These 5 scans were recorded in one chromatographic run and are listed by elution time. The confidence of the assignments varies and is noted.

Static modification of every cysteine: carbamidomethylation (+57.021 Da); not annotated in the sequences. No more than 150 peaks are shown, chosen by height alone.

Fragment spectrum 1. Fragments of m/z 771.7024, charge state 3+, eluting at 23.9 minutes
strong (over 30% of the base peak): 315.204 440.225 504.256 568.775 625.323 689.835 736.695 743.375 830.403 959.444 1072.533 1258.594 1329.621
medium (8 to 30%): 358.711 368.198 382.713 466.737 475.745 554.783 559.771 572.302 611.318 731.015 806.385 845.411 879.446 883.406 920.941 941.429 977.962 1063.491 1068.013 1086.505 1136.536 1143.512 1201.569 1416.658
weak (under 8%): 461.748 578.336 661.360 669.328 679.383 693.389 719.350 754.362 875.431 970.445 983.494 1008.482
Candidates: no confident match

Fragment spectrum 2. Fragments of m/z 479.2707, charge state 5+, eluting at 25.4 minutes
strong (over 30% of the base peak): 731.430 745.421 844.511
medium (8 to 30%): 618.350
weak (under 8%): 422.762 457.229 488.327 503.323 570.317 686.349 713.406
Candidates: unassigned

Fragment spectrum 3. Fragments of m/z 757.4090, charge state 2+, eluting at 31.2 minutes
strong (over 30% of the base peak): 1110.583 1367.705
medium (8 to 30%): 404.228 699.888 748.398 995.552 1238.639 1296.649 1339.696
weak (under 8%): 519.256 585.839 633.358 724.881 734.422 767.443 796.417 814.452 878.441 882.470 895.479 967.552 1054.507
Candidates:
1. DLDTVRPVVDWAK (95%)
Formula: C68H108N18O21 | Intensity explained: 84%
Annotated peaks: y3 404.228; y4 519.256; y7 814.452; y10^2+ 585.839; y12^2+ 699.888; b9 995.552; b10 1110.583; b11 1296.649; b12 1367.705; a9 967.552; a12 1339.696; prec-H2O^2+ 748.398

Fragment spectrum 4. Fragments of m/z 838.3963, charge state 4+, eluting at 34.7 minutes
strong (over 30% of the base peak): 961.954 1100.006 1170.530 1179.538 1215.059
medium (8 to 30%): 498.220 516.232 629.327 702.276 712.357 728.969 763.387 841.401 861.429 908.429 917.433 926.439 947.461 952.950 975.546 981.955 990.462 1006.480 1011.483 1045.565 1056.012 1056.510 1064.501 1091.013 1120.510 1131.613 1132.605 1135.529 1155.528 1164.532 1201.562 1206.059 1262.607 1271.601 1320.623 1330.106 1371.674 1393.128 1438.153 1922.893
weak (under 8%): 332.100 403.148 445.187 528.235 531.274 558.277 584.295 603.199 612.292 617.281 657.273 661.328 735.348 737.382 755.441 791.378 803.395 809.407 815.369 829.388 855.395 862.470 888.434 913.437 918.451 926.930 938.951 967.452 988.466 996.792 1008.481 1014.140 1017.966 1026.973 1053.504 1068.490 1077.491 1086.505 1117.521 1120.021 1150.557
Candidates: none found

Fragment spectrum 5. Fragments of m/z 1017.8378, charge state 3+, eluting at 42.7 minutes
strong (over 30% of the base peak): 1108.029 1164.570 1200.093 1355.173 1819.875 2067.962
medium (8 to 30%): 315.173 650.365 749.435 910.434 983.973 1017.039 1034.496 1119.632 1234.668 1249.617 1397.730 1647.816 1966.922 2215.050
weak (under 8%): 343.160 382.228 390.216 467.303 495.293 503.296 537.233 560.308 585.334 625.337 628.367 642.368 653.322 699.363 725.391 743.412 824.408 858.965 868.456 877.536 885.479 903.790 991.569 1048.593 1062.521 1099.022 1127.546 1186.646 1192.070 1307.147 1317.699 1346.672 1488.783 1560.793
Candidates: unidentified

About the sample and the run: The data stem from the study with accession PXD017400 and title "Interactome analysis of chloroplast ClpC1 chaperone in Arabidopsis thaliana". This sample is of Arabidopsis thaliana origin. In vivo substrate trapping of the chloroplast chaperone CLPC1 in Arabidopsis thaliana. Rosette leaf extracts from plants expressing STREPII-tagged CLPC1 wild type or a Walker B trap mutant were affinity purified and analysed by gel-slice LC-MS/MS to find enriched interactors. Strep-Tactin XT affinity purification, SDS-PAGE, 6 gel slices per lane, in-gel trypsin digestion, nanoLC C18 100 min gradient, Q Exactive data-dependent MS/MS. Recorded for this sample: material: rosette leaf, StrepTactin affinity eluate. For digestion, trypsin was used. Tandem mass spectra were obtained on Q Exactive.